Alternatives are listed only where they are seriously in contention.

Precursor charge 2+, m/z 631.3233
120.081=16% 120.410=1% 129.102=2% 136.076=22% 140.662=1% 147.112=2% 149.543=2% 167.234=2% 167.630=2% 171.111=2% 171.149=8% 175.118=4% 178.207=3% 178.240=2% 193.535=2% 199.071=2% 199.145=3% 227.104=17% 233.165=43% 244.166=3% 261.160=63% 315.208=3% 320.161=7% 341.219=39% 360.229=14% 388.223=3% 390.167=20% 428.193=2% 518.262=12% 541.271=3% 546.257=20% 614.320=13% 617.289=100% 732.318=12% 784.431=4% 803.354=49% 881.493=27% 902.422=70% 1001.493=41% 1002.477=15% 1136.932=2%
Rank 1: FLVVADPESER (secure, 99%)
Matched intensity: 67%; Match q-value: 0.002; From protein: Uncharacterized protein LOC113504249 (LOC113504249, A0A7E5WNC8); Protein positions: 3898-3908; Organism: Trichoplusia ni; Neutral mass: 1260.632 Da; Order not shown by the fragments: F1-L2, P7-E10
Ions assigned:
617.29 y5
902.42 y8
261.16 b2
803.35 y7
233.17 a2
1001.49 y9
227.10 int(PE)
120.08 F immonium
360.23 b3
732.32 y6
171.15 int(VV-CO)
175.12 y1
199.15 int(VV)

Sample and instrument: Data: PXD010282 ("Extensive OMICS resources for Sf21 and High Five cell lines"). Species listed for the study: Spodoptera frugiperda and Trichoplusia ni. Conditions of this sample: strain: High Five; material: cells; extract: tryptic peptides, high pH reversed-phase prefractionated; method: MaxQuant Andromeda peak list, HCD FTMS. The protease here was trypsin. Where isotope peaks gave a fragment's charge, it was converted to its singly charged m/z.